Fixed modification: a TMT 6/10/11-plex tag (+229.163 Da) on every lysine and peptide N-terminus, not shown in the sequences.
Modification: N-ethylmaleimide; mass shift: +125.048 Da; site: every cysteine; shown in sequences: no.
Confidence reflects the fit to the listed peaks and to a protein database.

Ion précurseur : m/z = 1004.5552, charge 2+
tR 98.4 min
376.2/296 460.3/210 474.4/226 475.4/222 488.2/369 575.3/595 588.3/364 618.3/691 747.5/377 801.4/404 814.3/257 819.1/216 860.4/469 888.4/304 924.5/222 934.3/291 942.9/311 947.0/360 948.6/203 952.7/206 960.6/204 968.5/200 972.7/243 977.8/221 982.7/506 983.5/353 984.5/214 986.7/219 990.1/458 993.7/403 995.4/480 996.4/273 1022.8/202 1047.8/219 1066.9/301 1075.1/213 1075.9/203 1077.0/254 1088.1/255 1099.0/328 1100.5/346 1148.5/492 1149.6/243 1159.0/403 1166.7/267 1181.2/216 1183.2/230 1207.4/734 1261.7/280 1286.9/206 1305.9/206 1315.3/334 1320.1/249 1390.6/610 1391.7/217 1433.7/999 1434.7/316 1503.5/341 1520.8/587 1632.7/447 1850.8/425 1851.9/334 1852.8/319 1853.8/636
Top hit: EESPESLFLELEK, very strong
Molecular formula: C85[13C]8H148N16[15N]2O30
Precursor mass error: +7.0 ppm
Matched intensity: 42%
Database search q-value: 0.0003
Precursor neutral mass: 2007.096 Da
Peak identities: y1 376.2; y3 618.3; y4 747.5; y5 860.4; y8 1207.4; y10 1433.7; y11 1520.8; b2 488.2; b3 575.3; b5 801.4; b6 888.4; b8 1148.5; b9 1261.7; b10 1390.6; b12 1632.7; a2 460.3; prec-H2O^2 995.4; b8 isotope 1149.6; b10 isotope 1391.7; y10 isotope 1434.7

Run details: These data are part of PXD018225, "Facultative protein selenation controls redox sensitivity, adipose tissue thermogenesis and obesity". Taxon: Mus musculus. Digest: trypsin. Instrument = LTQ Orbitrap Velos; fragmentation = CID. Fragment tolerance: 0.5 m/z.